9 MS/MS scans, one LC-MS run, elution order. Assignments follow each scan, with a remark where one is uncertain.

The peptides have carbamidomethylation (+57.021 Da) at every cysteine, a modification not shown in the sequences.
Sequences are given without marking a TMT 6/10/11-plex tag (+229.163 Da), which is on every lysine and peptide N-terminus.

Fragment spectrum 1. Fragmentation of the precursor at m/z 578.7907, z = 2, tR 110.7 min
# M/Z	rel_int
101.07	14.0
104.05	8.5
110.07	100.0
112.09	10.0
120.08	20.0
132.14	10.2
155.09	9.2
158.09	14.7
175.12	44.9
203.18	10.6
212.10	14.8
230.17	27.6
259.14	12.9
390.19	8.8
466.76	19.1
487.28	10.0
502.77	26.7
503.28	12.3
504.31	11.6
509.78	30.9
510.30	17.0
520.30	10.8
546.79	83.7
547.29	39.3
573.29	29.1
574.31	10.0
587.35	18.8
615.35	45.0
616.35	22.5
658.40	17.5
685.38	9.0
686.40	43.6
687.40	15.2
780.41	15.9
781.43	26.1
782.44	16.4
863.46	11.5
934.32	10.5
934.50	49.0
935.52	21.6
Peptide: no confident match
Neutral mass: 1155.567 Da

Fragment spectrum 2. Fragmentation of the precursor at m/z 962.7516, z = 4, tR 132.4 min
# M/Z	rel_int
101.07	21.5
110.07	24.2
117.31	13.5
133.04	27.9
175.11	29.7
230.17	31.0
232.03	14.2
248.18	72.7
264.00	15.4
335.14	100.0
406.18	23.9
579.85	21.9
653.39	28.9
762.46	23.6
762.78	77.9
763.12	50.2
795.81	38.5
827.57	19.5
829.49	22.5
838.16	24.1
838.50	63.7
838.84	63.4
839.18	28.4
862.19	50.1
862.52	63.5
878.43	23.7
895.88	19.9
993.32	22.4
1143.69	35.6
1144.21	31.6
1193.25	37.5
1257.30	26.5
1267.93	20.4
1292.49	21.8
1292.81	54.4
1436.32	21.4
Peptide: no reliable match
Neutral mass: 3846.977 Da

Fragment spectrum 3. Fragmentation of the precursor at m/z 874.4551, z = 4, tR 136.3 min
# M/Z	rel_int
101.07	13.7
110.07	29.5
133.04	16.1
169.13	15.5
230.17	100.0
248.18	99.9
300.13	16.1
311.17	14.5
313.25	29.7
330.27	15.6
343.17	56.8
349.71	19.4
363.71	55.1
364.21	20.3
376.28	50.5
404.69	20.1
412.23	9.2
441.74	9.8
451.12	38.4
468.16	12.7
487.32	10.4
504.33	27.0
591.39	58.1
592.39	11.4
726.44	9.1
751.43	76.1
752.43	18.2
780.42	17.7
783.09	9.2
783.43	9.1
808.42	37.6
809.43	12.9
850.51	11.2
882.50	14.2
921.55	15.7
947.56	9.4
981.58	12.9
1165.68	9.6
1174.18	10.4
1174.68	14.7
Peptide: unknown
Neutral mass: 3493.791 Da

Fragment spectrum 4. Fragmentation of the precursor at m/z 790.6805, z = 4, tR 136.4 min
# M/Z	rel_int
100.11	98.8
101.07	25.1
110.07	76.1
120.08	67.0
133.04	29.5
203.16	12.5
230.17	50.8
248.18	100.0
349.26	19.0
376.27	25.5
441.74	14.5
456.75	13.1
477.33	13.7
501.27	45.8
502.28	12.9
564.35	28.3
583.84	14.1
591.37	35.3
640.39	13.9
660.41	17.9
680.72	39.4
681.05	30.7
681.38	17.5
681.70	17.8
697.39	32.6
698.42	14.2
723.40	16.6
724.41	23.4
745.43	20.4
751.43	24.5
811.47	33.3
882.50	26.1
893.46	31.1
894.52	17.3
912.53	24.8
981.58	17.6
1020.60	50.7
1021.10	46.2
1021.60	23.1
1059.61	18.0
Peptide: none found
Neutral mass: 3158.693 Da

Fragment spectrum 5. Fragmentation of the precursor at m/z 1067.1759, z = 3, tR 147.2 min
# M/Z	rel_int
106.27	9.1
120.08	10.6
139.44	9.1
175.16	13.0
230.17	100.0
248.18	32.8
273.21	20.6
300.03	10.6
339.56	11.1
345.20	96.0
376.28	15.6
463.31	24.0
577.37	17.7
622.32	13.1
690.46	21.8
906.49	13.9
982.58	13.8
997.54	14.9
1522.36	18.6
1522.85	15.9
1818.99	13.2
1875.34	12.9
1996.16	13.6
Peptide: unidentified
Neutral mass: 3198.506 Da

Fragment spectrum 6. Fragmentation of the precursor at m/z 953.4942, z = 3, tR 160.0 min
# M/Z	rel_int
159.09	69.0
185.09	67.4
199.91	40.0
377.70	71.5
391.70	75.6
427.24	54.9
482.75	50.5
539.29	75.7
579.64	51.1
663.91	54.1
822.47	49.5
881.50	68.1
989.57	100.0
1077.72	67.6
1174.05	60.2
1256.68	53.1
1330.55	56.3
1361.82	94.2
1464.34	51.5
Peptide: unknown
Neutral mass: 2857.461 Da

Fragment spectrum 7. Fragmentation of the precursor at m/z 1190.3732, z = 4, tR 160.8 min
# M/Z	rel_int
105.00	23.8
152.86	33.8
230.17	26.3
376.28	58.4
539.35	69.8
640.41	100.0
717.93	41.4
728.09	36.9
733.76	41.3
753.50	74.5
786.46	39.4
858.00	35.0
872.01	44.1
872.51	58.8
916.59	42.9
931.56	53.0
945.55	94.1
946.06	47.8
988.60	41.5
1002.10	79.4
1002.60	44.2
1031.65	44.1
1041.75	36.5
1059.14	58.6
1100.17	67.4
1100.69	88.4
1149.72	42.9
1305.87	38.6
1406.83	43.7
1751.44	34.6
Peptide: KYSEPLEEHGNFLITVPGGSDGPSGVLICSENYITYK (prob. 90%)
Backbone bonds with an ion: 12 of 36; Taxon: Mus musculus; Neutral mass: 4757.464 Da; Residues the ladder does not order: K1-E7, G10-N11, I14-I28, C29-N32
Fragment annotation: 640.41 [y3+], 945.55 [b12++], 1002.10 [b13++], 753.50 [y4+], 539.35 [y2+], 376.28 [y1+], 872.01 [b11++], 1406.83 [y9+], 916.59 [y5+], 717.93 [b8++], 786.46 [b9++], 1305.87 [b7+]

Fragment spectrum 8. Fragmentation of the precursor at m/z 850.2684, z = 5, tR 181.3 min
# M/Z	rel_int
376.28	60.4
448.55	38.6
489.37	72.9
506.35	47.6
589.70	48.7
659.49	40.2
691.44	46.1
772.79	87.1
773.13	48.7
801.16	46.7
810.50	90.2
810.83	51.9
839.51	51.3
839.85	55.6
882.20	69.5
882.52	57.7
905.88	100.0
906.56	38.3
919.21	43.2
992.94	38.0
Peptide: no reliable match
Neutral mass: 4246.306 Da

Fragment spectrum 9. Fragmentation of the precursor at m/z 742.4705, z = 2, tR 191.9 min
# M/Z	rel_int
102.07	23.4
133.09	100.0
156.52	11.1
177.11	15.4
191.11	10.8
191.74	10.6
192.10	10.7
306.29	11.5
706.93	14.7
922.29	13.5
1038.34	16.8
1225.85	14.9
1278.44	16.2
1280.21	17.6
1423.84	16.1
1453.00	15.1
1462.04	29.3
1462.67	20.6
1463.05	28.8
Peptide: no confident match
Neutral mass: 1482.926 Da

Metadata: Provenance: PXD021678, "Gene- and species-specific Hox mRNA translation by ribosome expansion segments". The sample analysed here came from Mus musculus. The study asks how a stem-loop in the 5' UTR of mouse Hoxa9 mRNA recruits ribosomes through rRNA expansion segment ES9S. RNA-protein complexes were pulled down with 4xS1m-aptamer fusion RNAs (Hoxa9 elements P3 and P4 in C3H/10T1/2 cell lysate; Hoxa9 IRES180 and an unrelated viral IRES in E11.5 embryo lysate) against an aptamer-only control, and quantified by TMT 6plex. Proteins were cut into peptides with trypsin. Fragmentation by HCD; spectra measured on LTQ Orbitrap Elite. Low-resolution MS/MS; allow 0.5 m/z on fragment masses.